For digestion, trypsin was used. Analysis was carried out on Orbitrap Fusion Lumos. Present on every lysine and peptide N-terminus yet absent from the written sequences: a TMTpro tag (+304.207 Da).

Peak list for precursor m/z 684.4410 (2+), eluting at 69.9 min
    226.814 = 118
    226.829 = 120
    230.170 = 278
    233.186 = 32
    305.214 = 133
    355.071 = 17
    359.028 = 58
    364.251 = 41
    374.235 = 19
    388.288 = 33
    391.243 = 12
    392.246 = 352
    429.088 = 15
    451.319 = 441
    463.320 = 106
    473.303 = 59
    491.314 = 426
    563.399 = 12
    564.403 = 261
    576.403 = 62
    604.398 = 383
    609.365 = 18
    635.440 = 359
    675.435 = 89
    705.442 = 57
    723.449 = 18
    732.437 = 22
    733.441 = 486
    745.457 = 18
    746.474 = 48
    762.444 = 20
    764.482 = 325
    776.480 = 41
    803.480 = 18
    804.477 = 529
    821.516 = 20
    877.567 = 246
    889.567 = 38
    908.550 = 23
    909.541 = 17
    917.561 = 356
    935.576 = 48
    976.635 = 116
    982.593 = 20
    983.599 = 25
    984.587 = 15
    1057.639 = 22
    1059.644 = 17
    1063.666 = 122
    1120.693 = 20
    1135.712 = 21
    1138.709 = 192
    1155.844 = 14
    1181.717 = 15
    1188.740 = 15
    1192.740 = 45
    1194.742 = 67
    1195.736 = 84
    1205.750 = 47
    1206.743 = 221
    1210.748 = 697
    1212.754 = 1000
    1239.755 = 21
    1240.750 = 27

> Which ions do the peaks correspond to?
451.319 (y(1) +K) | 564.403 (y(2) +L) | 635.440 (y(3) +A) | 764.482 (y(4) +E) | 877.567 (y(5) +I) | 976.635 (y(6) +V) | 392.246 (b(1) +S) | 491.314 (b(2) +V) | 604.398 (b(3) +I) | 733.441 (b(4) +E) | 804.477 (b(5) +A) | 917.561 (b(6) +L) | 746.474 (y(4)-H2O) | 374.235 (y(4)-NH3^2) | 473.303 (b(2)-H2O) | 364.251 (a(1)) | 463.320 (a(2)) | 576.403 (a(3)) | 705.442 (a(4)) | 776.480 (a(5)) | 889.567 (a(6)) | 675.435 (parent-H2O^2) | 305.214 (tag ion)

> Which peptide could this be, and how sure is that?
SVIEALK (99%)

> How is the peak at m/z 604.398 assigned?
The peak at m/z 604.398 comes from b(3), that is, the first 3 residues (SVI), charge 1+.

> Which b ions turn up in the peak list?
b1, b2, b3, b4, b5 and b6.

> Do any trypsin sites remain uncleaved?
None.

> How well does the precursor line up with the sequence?
Theoretical m/z 684.4413; mass error -0.5 ppm.